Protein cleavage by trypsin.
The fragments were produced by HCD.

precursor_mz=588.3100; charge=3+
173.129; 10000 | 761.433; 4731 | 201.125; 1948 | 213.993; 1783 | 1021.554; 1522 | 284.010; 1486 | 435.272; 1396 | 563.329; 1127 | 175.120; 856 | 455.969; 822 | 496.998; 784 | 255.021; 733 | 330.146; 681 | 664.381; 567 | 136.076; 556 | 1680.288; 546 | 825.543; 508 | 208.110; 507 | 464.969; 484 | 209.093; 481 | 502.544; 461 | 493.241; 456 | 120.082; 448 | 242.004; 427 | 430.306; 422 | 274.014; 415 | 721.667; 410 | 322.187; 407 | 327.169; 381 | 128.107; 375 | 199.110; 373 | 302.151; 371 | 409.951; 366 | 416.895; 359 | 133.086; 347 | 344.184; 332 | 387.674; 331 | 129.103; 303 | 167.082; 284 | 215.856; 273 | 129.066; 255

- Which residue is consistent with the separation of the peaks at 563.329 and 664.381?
  A gap of 101.052 fits threonine (T), residue mass 101.048.

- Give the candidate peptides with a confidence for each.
  TVQPTQSPYPTQLFR
Probability correct: 99%

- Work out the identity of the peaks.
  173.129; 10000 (a2) | 761.433; 4731 (y6) | 201.125; 1948 (b2) | 213.993; 1783 (none) | 1021.554; 1522 (y8) | 284.010; 1486 (none) | 435.272; 1396 (y3) | 563.329; 1127 (y4) | 175.120; 856 (y1) | 455.969; 822 (none) | 496.998; 784 (none) | 255.021; 733 (none) | 330.146; 681 (none) | 664.381; 567 (y5) | 136.076; 556 (Y immonium) | 1680.288; 546 (none) | 825.543; 508 (none) | 208.110; 507 (none) | 464.969; 484 (none) | 209.093; 481 (none) | 502.544; 461 (none) | 493.241; 456 (none) | 120.082; 448 (F immonium) | 242.004; 427 (none) | 430.306; 422 (none) | 274.014; 415 (none) | 721.667; 410 (none) | 322.187; 407 (y2) | 327.169; 381 (QPT internal) | 128.107; 375 (none) | 199.110; 373 (PT internal) | 302.151; 371 (none) | 409.951; 366 (none) | 416.895; 359 (none) | 133.086; 347 (none) | 344.184; 332 (none) | 387.674; 331 (none) | 129.103; 303 (none) | 167.082; 284 (none) | 215.856; 273 (none) | 129.066; 255 (none)